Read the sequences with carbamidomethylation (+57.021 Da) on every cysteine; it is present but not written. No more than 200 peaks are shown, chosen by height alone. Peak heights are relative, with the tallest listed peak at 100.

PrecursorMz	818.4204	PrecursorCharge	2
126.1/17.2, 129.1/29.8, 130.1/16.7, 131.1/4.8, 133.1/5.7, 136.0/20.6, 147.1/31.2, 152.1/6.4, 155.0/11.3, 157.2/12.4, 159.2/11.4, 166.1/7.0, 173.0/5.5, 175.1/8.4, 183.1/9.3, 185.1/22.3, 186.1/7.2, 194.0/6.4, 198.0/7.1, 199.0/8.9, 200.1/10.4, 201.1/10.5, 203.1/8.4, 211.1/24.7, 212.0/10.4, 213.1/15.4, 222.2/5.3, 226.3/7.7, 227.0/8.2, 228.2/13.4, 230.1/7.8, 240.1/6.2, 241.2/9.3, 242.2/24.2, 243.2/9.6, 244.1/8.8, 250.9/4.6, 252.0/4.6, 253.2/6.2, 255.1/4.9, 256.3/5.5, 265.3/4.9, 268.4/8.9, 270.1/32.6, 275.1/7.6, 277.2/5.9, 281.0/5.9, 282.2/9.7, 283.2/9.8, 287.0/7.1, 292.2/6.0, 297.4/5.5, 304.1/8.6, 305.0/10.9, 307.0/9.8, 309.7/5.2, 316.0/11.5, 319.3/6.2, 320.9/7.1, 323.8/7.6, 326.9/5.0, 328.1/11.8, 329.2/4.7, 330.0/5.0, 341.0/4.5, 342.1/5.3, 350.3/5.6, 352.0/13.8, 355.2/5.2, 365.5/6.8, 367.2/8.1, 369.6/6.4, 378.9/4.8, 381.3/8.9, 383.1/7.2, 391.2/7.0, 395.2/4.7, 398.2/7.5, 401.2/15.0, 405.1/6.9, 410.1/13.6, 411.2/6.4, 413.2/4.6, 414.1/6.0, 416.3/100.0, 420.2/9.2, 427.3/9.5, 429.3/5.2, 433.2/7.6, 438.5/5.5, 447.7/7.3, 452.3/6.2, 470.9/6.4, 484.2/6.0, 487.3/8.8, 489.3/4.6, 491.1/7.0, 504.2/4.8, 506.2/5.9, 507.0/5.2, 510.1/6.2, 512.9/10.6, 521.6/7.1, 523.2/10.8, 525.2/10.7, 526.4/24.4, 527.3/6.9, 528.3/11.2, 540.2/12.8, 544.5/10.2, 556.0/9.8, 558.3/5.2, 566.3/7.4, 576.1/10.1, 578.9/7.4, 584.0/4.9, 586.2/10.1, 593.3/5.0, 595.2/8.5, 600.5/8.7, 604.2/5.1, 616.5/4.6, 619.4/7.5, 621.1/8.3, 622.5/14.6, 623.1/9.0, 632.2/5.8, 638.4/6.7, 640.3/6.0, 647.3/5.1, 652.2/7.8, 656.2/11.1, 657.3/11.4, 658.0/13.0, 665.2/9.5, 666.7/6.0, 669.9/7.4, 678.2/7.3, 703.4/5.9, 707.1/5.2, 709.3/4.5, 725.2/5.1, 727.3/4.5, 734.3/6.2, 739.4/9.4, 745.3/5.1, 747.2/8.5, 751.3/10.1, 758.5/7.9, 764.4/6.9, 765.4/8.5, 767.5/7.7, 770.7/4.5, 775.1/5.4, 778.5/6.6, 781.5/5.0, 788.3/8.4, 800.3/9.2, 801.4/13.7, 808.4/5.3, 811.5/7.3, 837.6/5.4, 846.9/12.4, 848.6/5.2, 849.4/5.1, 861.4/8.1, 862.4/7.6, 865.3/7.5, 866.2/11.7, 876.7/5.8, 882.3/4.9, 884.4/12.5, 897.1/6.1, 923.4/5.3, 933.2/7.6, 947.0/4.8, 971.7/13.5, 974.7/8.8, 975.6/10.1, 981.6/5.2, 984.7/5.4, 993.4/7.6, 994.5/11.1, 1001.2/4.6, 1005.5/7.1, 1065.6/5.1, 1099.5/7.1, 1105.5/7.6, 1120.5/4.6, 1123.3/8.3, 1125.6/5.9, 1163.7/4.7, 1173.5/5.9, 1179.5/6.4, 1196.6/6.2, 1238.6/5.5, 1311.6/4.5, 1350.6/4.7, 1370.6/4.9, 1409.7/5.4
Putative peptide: VQPDGPASNLLQPGDK - 0.99
Elemental formula: C70H114N20O25
Monoisotopic mass: 1634.8264 Da
Mass error: -0.1 ppm
Explained intensity: 19%
Bonds covered: 10 of 15
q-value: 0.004
Observed mass: 1634.826 Da
Order not shown by the fragments: V1-Q2, P3-D4, G5-A7, G14-D15
Annotated peaks: 147.1 is y(1), 319.3 is y(3), 416.3 is y(4), 544.5 is y(5), 657.3 is y(6), 884.4 is y(8), 971.7 is y(9), 1196.6 is y(12), 228.2 is b(2), 665.2 is b(7), 866.2 is b(9), 129.1 is y(1)-H2O, 526.4 is y(5)-H2O, 211.1 is b(2)-NH3, 647.3 is b(7)-H2O, 200.1 is a(2), 566.3 is a(6)

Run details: The sample originates from Rattus norvegicus. E18 rat cortical neurons (7 DIV) lysed; GST-14-3-3ε WT or K49E pull-down with FC-A, FC-NCPC or ethanol; acid elution, tryptic digestion, StageTip desalting; nanoLC Orbitrap Fusion DDA, HCD, ion-trap MS2. Recorded for this sample: material: cortical neuron lysate; time: 7 days in vitro; extract: GST-14-3-3 epsilon pull-down. Peptides were produced with trypsin as the protease. Run on Orbitrap Fusion. MS2 resolution: low (0.5 m/z tolerance).